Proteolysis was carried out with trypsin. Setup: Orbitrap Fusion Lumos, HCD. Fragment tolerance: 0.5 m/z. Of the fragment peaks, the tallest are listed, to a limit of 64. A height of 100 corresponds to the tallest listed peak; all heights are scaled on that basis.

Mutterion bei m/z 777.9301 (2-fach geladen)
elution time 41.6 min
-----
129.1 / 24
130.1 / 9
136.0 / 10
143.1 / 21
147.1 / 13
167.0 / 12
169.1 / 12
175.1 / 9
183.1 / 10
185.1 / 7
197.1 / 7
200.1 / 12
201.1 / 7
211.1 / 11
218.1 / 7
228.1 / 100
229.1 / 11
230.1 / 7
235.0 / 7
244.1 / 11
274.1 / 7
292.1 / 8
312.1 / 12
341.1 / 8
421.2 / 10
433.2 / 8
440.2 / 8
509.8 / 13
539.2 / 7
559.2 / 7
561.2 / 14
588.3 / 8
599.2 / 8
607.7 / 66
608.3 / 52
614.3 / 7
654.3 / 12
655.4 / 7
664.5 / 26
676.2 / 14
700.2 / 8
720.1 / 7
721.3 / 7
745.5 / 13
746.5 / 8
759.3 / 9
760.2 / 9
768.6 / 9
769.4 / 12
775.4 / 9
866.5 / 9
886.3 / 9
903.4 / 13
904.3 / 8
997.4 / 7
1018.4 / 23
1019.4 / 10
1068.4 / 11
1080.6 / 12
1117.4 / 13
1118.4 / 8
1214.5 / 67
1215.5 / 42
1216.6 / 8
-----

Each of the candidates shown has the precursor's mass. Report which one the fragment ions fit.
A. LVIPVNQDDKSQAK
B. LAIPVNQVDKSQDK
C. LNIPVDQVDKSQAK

The answer is C.

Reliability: very high
Matched peaks: b2 at 228.1 | y11 at 1214.5 | y11(2+) at 607.7 | y11 iso1 at 1215.5 | y12(2+) at 664.5 | y1-H2O at 129.1 | y9 at 1018.4 | y6 at 676.2 | y5 at 561.2 | y1 at 147.1 | y8 at 903.4 | y10 at 1117.4 | y9(2+) at 509.8 | a2 or y2-H2O at 200.1 | b2-NH3 at 211.1 | y9 iso1 at 1019.4 | b4-NH3 at 421.2 | y7 at 775.4 | y8-NH3 at 886.3 | y4 at 433.2 | b3 at 341.1 | y8 iso1 at 904.3 | y10 iso1 at 1118.4 | y2 at 218.1 | y10(2+) at 559.2 | y13(2+) at 721.3